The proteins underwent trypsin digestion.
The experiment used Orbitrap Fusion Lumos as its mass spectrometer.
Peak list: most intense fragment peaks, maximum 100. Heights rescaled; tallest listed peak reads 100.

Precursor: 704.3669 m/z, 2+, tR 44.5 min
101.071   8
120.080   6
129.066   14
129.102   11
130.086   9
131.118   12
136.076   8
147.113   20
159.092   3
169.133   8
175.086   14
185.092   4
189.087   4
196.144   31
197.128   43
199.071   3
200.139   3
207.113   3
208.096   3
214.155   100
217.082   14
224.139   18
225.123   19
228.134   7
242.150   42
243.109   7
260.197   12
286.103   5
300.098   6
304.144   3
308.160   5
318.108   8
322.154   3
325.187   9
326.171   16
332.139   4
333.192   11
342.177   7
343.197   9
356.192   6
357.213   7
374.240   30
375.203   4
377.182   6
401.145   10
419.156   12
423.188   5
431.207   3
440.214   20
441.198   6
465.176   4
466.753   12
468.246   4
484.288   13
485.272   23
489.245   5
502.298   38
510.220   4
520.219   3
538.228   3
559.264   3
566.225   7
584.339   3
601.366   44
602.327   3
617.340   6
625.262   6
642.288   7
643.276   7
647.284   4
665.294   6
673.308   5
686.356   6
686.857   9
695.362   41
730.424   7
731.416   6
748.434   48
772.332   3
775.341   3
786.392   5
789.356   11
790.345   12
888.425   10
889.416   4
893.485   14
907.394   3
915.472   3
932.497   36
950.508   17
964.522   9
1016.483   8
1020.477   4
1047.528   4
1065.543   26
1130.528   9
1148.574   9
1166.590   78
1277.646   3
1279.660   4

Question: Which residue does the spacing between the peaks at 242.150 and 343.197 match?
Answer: The spacing comes out at 101.047. That corresponds to threonine (T), residue mass 101.048.

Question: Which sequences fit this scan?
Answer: QITDW[Oxidation]FVQNLK [0.90]

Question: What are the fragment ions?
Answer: 101.071 = a1; 120.080 = imm(F); 129.102 = y1-H2O; 130.086 = y1-NH3; 147.113 = y1; 159.092 = imm(W); 189.087 = internal TD-CO; 199.071 = internal TD-H2O; 200.139 = internal VQ-CO; 214.155 = a2; 217.082 = internal TD; 224.139 = b2-H2O; 225.123 = b2-NH3; 228.134 = internal VQ; 242.150 = b2; 243.109 = internal QN; 260.197 = y2; 318.108 = internal DW[Oxidation]; 325.187 = b3-H2O; 326.171 = b3-NH3; 342.177 = internal VQN; 343.197 = b3; 356.192 = internal QNL; 357.213 = y3-NH3; 374.240 = y3; 375.203 = internal FVQ; 401.145 = internal TDW[Oxidation]-H2O; 419.156 = internal TDW[Oxidation]; 440.214 = b4-H2O; 441.198 = b4-NH3; 465.176 = internal DW[Oxidation]F; 484.288 = y4-H2O; 485.272 = y4-NH3; 489.245 = internal FVQN; 502.298 = y4; 566.225 = internal TDW[Oxidation]F; 584.339 = y5-NH3; 601.366 = y5; 642.288 = b5-H2O; 643.276 = b5-NH3; 695.362 = precursor-H2O++; 748.434 = y6; 789.356 = b6-H2O; 790.345 = b6-NH3; 888.425 = b7-H2O; 889.416 = b7-NH3; 950.508 = y7; 1016.483 = b8-H2O; 1047.528 = y8-H2O; 1065.543 = y8; 1130.528 = b9-H2O; 1148.574 = y9-H2O; 1166.590 = y9; 1279.660 = y10